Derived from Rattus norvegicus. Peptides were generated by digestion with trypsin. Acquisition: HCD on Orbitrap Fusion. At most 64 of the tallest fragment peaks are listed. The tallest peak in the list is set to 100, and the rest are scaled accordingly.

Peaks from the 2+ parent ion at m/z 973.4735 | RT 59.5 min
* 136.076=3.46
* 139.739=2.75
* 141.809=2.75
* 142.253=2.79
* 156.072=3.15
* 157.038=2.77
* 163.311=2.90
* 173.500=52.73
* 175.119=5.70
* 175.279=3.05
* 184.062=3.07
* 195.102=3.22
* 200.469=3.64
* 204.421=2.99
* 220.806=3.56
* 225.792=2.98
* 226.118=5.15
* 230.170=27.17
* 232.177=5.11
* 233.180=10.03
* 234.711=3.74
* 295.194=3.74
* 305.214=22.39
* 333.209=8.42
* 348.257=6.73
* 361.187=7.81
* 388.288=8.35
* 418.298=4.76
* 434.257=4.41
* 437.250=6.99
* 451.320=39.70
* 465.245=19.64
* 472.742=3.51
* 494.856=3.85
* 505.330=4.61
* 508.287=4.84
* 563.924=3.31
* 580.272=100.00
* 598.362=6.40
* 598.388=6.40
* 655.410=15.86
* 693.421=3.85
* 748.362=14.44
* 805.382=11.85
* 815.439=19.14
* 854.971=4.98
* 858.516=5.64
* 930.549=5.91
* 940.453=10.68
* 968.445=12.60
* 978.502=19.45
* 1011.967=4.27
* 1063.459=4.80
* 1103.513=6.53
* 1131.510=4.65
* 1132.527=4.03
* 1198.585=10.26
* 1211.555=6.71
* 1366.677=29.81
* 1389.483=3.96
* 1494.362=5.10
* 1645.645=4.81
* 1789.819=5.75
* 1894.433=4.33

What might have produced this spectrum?
[+304.2071]-C[+57.0215]DPAGYYC[+57.0215]GFK[+304.2071]
Posterior probability: 0.99

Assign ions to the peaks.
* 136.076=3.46 [Imm-Y]
* 139.739=2.75 [?]
* 141.809=2.75 [?]
* 142.253=2.79 [?]
* 156.072=3.15 [?]
* 157.038=2.77 [?]
* 163.311=2.90 [?]
* 173.500=52.73 [?]
* 175.119=5.70 [?]
* 175.279=3.05 [?]
* 184.062=3.07 [?]
* 195.102=3.22 [?]
* 200.469=3.64 [?]
* 204.421=2.99 [?]
* 220.806=3.56 [?]
* 225.792=2.98 [?]
* 226.118=5.15 [int. PAG]
* 230.170=27.17 [?]
* 232.177=5.11 [?]
* 233.180=10.03 [?]
* 234.711=3.74 [?]
* 295.194=3.74 [?]
* 305.214=22.39 [cleaved tag]
* 333.209=8.42 [?]
* 348.257=6.73 [?]
* 361.187=7.81 [?]
* 388.288=8.35 [?]
* 418.298=4.76 [?]
* 434.257=4.41 [?]
* 437.250=6.99 [a1]
* 451.320=39.70 [y1]
* 465.245=19.64 [b1]
* 472.742=3.51 [?]
* 494.856=3.85 [?]
* 505.330=4.61 [?]
* 508.287=4.84 [?]
* 563.924=3.31 [?]
* 580.272=100.00 [b2]
* 598.362=6.40 [?]
* 598.388=6.40 [y2]
* 655.410=15.86 [y3]
* 693.421=3.85 [?]
* 748.362=14.44 [b4]
* 805.382=11.85 [b5]
* 815.439=19.14 [y4]
* 854.971=4.98 [?]
* 858.516=5.64 [?]
* 930.549=5.91 [?]
* 940.453=10.68 [a6]
* 968.445=12.60 [b6]
* 978.502=19.45 [y5]
* 1011.967=4.27 [?]
* 1063.459=4.80 [?]
* 1103.513=6.53 [a7]
* 1131.510=4.65 [b7]
* 1132.527=4.03 [?]
* 1198.585=10.26 [y7]
* 1211.555=6.71 [?]
* 1366.677=29.81 [y9]
* 1389.483=3.96 [?]
* 1494.362=5.10 [?]
* 1645.645=4.81 [?]
* 1789.819=5.75 [?]
* 1894.433=4.33 [?]

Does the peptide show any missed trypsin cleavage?
Zero.